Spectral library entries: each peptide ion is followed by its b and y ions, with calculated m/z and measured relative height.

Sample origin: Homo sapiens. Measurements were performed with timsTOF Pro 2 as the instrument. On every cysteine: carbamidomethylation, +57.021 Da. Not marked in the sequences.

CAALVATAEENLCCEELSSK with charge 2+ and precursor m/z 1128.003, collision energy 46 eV
303.112	217	b3
321.177	284	y3
416.196	999	b4
515.265	377	b5
563.304	526	y5
586.302	601	b6
687.349	384	b7
692.346	427	y6
758.387	345	b8
887.429	267	b9
1125.491	270	y9
1130.515	178	b11
1243.599	228	b12

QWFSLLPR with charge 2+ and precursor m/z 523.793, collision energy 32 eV
462.214	302	b3
498.340	401	y4
585.372	665	y5
732.440	999	y6
918.520	267	y7

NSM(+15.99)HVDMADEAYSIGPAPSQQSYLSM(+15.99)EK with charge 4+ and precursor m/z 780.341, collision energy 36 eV
276.155	725	y2
509.192	999	b9^2
510.223	578	y4
565.263	687	y9^2
573.713	544	b10^2
609.232	557	b11^2
623.307	291	y5
657.306	607	y11^2
690.763	814	b12^2
692.824	594	y12^2
700.272	430	b6
734.279	965	b13^2
741.351	953	y13^2
769.861	666	y14^2
786.370	582	y6
826.403	788	y15^2
831.312	413	b7
867.859	995	b16^2
869.919	734	y16^2
873.402	472	y7
902.349	742	b8
1001.461	527	y8
1017.376	287	b9
1146.419	392	b10
1216.551	257	y10
1313.604	282	y11
1384.641	405	y12
1385.620	527	y25^2

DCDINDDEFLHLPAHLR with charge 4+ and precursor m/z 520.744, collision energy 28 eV
297.180	420	y5^2
391.092	294	b3
496.299	304	y4
504.176	153	b4
552.327	818	y9^2
593.352	999	y5
616.849	532	y10^2
618.219	225	b5
706.436	260	y6
731.875	573	y12^2
733.246	482	b6
788.897	498	y13^2
843.495	404	y7
956.579	435	y8